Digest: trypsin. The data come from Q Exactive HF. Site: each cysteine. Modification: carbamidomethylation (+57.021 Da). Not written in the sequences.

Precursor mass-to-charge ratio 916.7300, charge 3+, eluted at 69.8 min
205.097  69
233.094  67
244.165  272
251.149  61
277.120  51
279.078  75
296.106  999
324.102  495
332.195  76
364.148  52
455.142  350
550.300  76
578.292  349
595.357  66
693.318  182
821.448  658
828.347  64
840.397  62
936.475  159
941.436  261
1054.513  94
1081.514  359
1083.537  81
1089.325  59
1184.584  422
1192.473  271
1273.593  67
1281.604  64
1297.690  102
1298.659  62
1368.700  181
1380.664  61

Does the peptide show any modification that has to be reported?
The answer is no.

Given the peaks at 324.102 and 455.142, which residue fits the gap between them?
Gap 131.040: methionine (M), residue mass 131.040.

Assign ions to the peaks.
233.094: MT internal; 244.165: y2+; 251.149: HL internal; 296.106: a2+; 324.102: b2+; 364.148: TFD internal; 455.142: b3+; 578.292: PETHL internal; 595.357: y5+; 821.448: y7+; 936.475: y8+; 1083.537: y9+; 1089.325: b9+; 1184.584: y10+; 1297.690: y11+; 1368.700: y12+

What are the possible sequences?
CYMTCNDSGYQAITFDPETHLPK (near certain)

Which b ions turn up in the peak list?
b2, b3 and b9.

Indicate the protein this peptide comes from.
Dihydropyrimidine dehydrogenase [NADP(+)] (DPMN_064055, A0A9D4CCY5), residues 960 to 982.

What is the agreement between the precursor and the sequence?
With a calculated m/z of 916.7295, the error comes to +0.6 ppm.